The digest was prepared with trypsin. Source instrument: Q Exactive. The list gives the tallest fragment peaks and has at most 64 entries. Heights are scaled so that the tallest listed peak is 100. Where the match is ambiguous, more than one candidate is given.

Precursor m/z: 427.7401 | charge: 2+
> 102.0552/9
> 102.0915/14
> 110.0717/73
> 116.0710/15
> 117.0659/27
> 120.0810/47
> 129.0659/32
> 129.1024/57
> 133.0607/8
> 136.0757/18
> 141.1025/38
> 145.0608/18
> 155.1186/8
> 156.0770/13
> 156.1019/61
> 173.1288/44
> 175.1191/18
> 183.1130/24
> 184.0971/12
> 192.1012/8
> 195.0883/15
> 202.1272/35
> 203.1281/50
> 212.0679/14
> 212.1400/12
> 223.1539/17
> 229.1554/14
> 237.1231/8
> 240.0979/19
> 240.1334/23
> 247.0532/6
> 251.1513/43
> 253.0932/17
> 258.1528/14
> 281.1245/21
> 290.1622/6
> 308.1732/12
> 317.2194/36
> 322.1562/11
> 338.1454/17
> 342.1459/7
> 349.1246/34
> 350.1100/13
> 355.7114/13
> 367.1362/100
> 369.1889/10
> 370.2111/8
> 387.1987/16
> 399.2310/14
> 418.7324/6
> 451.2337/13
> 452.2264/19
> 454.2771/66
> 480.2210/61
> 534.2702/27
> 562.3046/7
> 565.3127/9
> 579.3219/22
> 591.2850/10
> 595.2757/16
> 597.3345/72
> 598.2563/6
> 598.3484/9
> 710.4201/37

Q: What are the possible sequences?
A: GSIE[Methyl]HGLK, fairly confident, 90%

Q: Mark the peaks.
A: 110.07 (imm(H)), 117.07 (a2), 129.10 (y1-H2O), 145.06 (b2), 240.13 (b3-H2O), 290.16 (y5-H2O²⁺), 308.17 (int. HGL), 317.22 (y3), 338.15 (int. E[Methyl]HG), 355.71 (y6²⁺), 399.23 (y7²⁺), 418.73 (p-H2O²⁺), 454.28 (y4), 579.32 (y5-H2O), 595.28 (b6), 597.33 (y5), 710.42 (y6)

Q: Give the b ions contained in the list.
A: b2 and b6.

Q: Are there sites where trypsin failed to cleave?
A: Zero missed sites.

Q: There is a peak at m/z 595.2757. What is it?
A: The peak at m/z 595.2757 belongs to b6, i.e. the first 6 residues (GSIEHG), charge 1+.